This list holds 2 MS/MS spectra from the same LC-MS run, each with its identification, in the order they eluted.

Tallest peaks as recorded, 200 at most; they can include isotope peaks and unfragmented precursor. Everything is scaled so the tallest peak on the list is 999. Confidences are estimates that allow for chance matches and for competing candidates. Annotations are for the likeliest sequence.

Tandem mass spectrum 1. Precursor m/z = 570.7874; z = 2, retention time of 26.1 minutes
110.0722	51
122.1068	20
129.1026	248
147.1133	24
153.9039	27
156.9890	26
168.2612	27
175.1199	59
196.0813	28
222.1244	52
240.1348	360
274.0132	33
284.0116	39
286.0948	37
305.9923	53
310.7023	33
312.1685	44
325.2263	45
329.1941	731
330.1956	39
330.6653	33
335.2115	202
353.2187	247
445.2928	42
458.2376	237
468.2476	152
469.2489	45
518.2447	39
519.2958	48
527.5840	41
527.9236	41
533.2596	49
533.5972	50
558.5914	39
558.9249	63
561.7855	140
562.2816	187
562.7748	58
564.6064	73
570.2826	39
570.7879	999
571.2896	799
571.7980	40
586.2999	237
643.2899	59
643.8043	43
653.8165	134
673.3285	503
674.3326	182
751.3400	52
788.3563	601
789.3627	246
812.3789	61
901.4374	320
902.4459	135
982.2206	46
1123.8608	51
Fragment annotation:
ion	m/z
y(1) +R	175.1199
y(3) +PG	329.1941
y(4) +E	458.2376
y(5) +Q	586.2999
y(6) +S	673.3285
y(7) +D	788.3563
y(8) +L	901.4374
b(2) +(-17.03)-QK	240.1348
b(3) +L	353.2187
b(4) +D	468.2476
b(7) +SQE	812.3789
y(3)-NH3	312.1685
b(2)-H2O	222.1244
b(3)-H2O	335.2115
a(3)	325.2263
prec-H2O++	561.7855
prec-NH3++	562.2816
prec++	570.7879
y(3) isotope	330.1956
b(4) isotope	469.2489
prec++ isotope	571.2896
y(6) isotope	674.3326
y(7) isotope	789.3627
y(8) isotope	902.4459
Potential peptides:
#1 (-17.03)-QKLDSQEPGR [very high, 99%]
Modified residues: cyclisation to pyroglutamate on the N-terminus | Chemical formula: C47H77N15O18 | Backbone bonds with an ion: 7 of 9

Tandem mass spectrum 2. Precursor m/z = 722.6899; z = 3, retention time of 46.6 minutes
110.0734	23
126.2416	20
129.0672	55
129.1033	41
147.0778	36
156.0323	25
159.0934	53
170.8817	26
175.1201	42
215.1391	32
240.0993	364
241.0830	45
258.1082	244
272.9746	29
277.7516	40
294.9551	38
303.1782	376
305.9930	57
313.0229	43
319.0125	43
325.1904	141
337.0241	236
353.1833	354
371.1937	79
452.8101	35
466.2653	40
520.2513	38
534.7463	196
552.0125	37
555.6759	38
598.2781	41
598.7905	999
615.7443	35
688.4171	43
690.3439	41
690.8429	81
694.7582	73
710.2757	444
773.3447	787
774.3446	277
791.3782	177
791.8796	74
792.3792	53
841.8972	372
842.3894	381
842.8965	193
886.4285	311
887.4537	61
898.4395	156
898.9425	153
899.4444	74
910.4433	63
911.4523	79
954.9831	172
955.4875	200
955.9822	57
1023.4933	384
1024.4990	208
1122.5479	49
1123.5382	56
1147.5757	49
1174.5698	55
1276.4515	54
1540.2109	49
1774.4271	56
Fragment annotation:
ion	m/z
y(1) +R	175.1201
y(2) +Q	303.1782
y(6)	773.3447
y(7) +I	886.4285
y(8) +H	1023.4933
y(9) +V	1122.5479
y(11)++ +WA	690.3439
y(13)++ +SD	791.3782
y(14)++ +T	841.8972
y(15)++ +L	898.4395
y(16)++ +L	954.9831
b(2) +EQ	258.1082
b(3) +L	371.1937
b(2)-H2O	240.0993
b(2)-NH3	241.0830
b(3)-H2O	353.1833
b(4)-H2O	466.2653
LT internal	215.1391
H immonium	110.0734
W immonium	159.0934
y(6) isotope	774.3446
y(13)++ isotope	791.8796
y(13)++ 2nd isotope	792.3792
y(15)++ isotope	898.9425
y(15)++ 2nd isotope	899.4444
y(16)++ isotope	955.4875
y(16)++ 2nd isotope	955.9822
y(8) isotope	1024.4990
Potential peptides:
#1 EQLLTSDWAVHIPEEDQR [very high, 99%]
Modified residues: none | Chemical formula: C94H144N26O33 | Backbone bonds with an ion: 11 of 17

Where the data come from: Sampled organism(s): Homo sapiens. Spectra were acquired by HCD fragmentation.